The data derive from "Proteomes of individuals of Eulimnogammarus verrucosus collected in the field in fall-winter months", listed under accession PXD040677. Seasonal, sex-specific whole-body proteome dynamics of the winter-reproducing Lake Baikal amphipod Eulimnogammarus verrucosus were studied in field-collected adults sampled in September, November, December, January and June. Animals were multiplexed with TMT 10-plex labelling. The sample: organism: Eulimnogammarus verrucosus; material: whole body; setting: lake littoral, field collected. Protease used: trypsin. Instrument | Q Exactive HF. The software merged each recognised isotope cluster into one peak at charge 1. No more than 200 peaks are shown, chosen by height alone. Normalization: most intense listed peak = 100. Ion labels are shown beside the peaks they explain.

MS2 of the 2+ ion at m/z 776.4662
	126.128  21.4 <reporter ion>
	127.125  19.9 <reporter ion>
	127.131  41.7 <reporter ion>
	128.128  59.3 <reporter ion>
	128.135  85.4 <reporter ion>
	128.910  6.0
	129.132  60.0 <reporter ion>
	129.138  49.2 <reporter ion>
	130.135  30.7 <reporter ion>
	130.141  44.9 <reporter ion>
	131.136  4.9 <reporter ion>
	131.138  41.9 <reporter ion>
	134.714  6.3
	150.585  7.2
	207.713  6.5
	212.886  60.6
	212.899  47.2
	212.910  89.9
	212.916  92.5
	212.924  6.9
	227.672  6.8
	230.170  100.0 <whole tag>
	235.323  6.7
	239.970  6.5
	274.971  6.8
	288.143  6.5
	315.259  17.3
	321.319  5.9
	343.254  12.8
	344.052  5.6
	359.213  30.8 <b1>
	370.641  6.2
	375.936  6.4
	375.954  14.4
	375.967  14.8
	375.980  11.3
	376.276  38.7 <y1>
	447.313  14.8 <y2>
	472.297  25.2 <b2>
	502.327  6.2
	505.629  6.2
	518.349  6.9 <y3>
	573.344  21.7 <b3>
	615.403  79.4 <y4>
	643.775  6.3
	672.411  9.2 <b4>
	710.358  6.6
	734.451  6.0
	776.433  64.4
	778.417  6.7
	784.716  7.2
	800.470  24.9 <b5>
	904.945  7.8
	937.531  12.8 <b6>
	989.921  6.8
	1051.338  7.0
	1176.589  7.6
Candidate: [TMT6plex]-EITVQHPAAK[TMT6plex], probability 99%
PTMs: a TMT 6/10/11-plex tag on the N-terminus and a TMT 6/10/11-plex tag on K10
Error: -0.5 ppm
Matched intensity: 58%